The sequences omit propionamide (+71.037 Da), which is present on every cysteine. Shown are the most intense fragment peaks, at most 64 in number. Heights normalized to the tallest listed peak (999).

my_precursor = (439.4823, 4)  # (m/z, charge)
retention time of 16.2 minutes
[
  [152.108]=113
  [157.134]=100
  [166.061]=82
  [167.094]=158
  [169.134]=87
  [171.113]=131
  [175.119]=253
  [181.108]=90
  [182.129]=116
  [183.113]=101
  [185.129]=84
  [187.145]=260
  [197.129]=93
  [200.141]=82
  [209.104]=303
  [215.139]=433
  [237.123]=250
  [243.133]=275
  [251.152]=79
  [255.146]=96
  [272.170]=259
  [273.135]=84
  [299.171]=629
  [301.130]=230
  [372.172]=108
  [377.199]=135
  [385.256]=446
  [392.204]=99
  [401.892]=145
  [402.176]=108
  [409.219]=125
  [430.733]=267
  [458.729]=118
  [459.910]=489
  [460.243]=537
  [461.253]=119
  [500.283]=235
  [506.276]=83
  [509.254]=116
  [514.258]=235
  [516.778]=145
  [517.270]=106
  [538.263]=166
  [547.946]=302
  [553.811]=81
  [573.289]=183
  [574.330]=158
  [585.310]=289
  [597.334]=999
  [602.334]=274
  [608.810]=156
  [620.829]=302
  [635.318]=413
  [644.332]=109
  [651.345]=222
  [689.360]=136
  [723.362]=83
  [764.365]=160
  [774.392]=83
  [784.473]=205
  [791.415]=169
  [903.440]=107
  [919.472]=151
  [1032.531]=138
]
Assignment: LTYHAHLQGHPDLPR, very high
Elemental formula: C79H119N25O21
Calculated mass: 1753.9012 Da
Share of listed intensity explained: 58%
Protein match: Alpha-sarcoglycan (Sgca, P82350)
Protein positions: 60-74
Measured neutral mass: 1753.900 Da
Identified fragments:
| m/z | ion |
|---|---|
| 175.119 | y1+ |
| 181.108 | internal HA-CO |
| 187.145 | a2+ |
| 197.129 | b2-H2O+ |
| 209.104 | internal HA |
| 215.139 | b2+ |
| 251.152 | internal HL |
| 255.146 | y2-NH3+ |
| 272.170 | y2+ |
| 273.135 | internal YH-CO |
| 299.171 | y5++ |
| 301.130 | internal YH |
| 385.256 | y3+ |
| 402.176 | internal TYH |
| 459.910 | y12+++ |
| 460.243 | y8++ |
| 500.283 | y4+ |
| 514.258 | y13+++ |
| 516.778 | y9++ |
| 547.946 | y14+++ |
| 585.310 | y10++ |
| 597.334 | y5+ |
| 620.829 | y11++ |
| 689.360 | y12++ |
| 723.362 | b6+ |
| 774.392 | y7-NH3+ |
| 791.415 | y7+ |
| 919.472 | y8+ |

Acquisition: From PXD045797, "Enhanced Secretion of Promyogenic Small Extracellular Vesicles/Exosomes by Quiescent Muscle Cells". The sample under study is from Mus musculus. Sample conditions: strain: C2C12A2 myoblast subclone; material: small extracellular vesicles (exosomes) from culture supernatant; extract: ultracentrifugation exosome pellet, SDS-PAGE in-gel trypsin digest. Enzyme: trypsin. Peptides were fragmented with HCD and the spectra were recorded on Orbitrap Exploris 240.